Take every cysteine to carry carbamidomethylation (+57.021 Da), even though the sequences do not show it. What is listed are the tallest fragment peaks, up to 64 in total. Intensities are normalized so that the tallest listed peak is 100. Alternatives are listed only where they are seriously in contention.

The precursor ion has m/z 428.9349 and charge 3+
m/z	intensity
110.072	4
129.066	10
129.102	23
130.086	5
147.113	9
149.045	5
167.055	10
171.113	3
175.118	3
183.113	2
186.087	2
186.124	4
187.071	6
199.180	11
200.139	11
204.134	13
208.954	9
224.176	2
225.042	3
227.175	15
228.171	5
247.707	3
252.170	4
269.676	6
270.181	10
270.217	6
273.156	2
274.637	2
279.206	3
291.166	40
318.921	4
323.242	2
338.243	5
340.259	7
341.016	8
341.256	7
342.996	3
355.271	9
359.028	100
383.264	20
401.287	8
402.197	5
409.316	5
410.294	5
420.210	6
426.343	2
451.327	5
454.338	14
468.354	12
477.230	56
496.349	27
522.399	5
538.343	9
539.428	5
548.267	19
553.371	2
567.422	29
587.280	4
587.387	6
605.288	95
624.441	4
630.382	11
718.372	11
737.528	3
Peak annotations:
| m/z | ion |
|---|---|
| 147.113 | y1 +K |
| 204.134 | y2 +G |
| 291.166 | y3 +S |
| 420.210 | y4 +E |
| 477.230 | y5 +G |
| 548.267 | y6 +A |
| 274.637 | y6²⁺ |
| 605.288 | y7 +G |
| 718.372 | y8 +L |
| 228.171 | b2 +VK |
| 341.256 | b3 +L |
| 454.338 | b4 +L |
| 567.422 | b5 +L |
| 737.528 | b7 +LG |
| 129.102 | y1-H2O |
| 130.086 | y1-NH3 |
| 186.124 | y2-H2O |
| 273.156 | y3-H2O |
| 402.197 | y4-H2O |
| 587.280 | y7-H2O |
| 323.242 | b3-H2O |
| 426.343 | a4 |
| 539.428 | a5 |
| 129.066 | internal GA |
| 171.113 | internal LG |
| 186.087 | internal GAG |
| 187.071 | internal GE |
| 199.180 | internal LL-CO |
| 227.175 | internal LL |
| 340.259 | internal LLL |
| 355.271 | internal KLL |
| 468.354 | internal KLLL |
Best candidate: VKLLLLGAGESGK - 70%; else VKILLLGAGESGK - 30%
The I/L forms fit the peaks equally well.

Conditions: Taxonomy: Homo sapiens. Fragmented using HCD.